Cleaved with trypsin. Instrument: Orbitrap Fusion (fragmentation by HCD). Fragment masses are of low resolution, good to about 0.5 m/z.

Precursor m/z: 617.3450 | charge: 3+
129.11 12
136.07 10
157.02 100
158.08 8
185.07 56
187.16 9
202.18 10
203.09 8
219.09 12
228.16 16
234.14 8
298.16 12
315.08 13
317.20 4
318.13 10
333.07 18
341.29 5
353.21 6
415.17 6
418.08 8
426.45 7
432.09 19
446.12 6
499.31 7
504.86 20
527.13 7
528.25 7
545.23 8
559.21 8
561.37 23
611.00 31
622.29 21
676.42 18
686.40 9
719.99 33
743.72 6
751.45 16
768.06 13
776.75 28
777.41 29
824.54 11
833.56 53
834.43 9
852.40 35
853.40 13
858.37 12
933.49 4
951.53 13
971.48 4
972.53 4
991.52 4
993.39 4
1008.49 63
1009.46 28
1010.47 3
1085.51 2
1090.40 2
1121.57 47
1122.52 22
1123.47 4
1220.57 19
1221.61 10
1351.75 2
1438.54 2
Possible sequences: not identified
Precursor neutral mass: 1849.013 Da